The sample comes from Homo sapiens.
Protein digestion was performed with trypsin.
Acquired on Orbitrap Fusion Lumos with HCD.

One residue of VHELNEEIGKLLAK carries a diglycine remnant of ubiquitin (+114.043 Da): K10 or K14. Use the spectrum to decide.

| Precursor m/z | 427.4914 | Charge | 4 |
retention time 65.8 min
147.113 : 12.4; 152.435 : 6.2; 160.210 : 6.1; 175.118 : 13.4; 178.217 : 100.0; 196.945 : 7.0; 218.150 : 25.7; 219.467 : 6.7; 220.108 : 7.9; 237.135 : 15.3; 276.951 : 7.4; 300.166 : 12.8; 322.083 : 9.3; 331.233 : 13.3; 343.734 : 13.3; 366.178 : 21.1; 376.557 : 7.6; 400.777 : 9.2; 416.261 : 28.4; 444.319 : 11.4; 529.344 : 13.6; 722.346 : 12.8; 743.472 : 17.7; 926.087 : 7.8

Judged by y1 at 147.113, y2 at 218.150 and y3 at 331.233, the fit is to K10 and not to K14. The modification is located at K10, i.e. VHELNEEIGK(gg)LLAK.

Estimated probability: 99%
What each peak is:
| m/z | ion |
|---|---|
| 218.150 | y2 |
| 366.178 | b3 |
| 743.472 | y6 |
| 237.135 | b2 |
| 343.734 | y5 2+ |
| 331.233 | y3 |
| 722.346 | b6 |
| 147.113 | y1 |
| 444.319 | y4 |